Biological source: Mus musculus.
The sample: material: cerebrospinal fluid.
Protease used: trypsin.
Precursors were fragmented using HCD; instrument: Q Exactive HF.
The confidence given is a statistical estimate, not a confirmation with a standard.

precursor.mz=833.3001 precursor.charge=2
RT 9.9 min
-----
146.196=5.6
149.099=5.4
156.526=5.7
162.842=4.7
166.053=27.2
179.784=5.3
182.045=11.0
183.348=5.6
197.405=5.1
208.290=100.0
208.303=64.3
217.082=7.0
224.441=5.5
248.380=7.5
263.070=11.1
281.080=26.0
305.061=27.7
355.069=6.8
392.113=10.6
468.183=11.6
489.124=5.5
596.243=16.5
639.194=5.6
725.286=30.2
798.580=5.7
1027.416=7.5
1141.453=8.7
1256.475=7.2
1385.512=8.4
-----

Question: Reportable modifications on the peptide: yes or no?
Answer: Yes, this peptide carries oxidation on M14.

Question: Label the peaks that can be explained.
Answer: 166.053 (y1), 281.080 (y2), 639.194 (y5), 468.183 (b4), 596.243 (b5), 725.286 (b6), 1027.416 (b9), 1141.453 (b10), 1256.475 (b11), 1385.512 (b12), 217.082 (y2-CH4SO), 263.070 (y2-H2O), 392.113 (y3-H2O)

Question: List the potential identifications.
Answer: DSHQQESTNNDEDM[+15.9949]
P(correct): 99%

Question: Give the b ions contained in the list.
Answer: b4, b5, b6, b9, b10, b11 and b12.